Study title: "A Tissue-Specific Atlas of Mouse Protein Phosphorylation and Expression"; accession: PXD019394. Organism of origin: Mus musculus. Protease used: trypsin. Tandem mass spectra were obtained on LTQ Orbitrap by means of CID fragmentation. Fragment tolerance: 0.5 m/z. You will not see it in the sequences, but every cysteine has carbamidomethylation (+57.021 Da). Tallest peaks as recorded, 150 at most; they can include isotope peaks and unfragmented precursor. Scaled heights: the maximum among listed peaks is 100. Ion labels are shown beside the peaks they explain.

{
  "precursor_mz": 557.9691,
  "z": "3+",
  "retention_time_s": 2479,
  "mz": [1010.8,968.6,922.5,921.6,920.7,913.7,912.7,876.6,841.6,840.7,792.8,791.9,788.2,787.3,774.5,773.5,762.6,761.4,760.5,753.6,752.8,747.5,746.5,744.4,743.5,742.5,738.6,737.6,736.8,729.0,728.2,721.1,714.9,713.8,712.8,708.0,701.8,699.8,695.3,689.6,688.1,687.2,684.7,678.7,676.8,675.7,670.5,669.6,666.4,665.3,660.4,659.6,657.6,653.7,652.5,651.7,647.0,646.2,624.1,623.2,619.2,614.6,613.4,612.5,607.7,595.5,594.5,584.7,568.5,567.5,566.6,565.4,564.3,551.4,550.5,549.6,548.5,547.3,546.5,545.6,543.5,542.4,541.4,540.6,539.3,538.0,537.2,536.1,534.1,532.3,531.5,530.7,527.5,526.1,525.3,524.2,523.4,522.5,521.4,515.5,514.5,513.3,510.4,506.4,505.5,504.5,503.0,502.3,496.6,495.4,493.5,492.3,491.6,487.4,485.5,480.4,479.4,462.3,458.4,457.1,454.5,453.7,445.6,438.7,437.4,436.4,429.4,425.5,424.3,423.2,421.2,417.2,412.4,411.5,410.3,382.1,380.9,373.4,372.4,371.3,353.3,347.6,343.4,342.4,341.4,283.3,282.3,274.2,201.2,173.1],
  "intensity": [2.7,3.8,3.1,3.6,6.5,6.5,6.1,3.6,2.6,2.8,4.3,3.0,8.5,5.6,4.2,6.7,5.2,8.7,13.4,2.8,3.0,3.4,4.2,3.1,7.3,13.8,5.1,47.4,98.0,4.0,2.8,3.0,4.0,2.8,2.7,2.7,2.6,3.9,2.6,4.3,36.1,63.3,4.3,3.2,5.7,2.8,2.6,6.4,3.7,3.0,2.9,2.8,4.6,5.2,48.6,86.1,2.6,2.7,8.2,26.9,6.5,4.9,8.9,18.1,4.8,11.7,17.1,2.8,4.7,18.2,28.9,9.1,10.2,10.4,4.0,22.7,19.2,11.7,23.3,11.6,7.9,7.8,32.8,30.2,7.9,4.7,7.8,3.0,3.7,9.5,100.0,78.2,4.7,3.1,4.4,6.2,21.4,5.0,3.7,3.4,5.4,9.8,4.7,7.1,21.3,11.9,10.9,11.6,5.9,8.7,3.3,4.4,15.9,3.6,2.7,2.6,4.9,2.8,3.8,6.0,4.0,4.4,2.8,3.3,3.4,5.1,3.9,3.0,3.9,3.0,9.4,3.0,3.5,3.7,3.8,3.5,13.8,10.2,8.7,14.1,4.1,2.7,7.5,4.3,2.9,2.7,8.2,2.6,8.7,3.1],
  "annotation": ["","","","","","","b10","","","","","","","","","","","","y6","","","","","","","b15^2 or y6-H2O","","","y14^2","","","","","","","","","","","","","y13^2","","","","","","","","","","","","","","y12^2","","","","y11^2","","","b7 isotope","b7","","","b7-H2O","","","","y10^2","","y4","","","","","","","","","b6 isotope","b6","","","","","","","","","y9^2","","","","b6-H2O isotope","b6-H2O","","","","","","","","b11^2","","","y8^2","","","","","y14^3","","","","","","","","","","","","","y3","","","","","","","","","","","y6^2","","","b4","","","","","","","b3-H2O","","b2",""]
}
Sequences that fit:
1. VTVAGLAGKDPVQCSR[Methyl] (90%)
PTMs: methylation on R16
Molecular formula: C70H122N22O23S
Calculated monoisotopic mass: 1670.8774 Da
Precursor mass error: +4.8 ppm
Cleavages seen: 11 of 15
Source protein: Parkinson disease protein 7 homolog (Park7, Q99LX0)
Protein's organism: Mus musculus